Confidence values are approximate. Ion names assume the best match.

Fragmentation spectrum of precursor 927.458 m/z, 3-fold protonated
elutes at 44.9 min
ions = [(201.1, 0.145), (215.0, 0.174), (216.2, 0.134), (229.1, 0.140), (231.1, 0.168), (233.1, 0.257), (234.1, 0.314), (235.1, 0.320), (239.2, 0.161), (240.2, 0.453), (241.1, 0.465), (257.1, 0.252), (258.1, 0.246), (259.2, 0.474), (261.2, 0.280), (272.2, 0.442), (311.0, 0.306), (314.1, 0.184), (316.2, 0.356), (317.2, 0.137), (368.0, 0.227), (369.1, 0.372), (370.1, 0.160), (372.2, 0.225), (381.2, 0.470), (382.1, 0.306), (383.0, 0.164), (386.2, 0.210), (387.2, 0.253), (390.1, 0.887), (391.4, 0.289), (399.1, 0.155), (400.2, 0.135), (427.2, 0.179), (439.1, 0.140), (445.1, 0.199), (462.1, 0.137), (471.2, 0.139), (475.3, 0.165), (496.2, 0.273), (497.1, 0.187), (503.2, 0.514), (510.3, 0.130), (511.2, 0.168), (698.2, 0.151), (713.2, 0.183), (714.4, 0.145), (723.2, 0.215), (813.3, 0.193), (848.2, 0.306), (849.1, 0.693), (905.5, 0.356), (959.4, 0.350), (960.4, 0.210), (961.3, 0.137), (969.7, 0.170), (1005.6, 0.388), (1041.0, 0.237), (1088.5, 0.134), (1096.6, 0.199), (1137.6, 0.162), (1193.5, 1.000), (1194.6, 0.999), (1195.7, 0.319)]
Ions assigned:
234.1  y2 +SK
381.2  y3 +F
496.2  y4 +D
723.2  y6 +NI
959.4  y8 +HV
1096.6  y9 +H
1193.5  y10 +P
848.2  y14 2+
969.7  y16 2+ +EL
1041.0  y18 2+ +AA
316.2  b3 +SVE
445.1  b4 +E
427.2  b4-H2O
960.4  y8 isotope
Call: SVEEQQAAELPYEIPHHVNIDFSK, high, 99%
Modified residues: none
Molecular formula: C124H186N32O41
Calculated monoisotopic mass: 2779.3453 Da
Bonds covered: 12 of 23
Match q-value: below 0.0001
Protein: Plipastatin synthase subunit C (ppsC, P39847)
Observed mass: 2779.352 Da

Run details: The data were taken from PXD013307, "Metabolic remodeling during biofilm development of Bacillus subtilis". Species: Bacillus subtilis subsp. subtilis NCIB 3610 = ATCC 6051 = DSM 10. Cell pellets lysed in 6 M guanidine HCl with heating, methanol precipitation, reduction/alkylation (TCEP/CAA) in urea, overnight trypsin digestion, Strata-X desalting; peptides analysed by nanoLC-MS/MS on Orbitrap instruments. The protease here was trypsin. Peptides were fragmented with HCD. Low-resolution MS/MS; allow 0.5 m/z on fragment masses.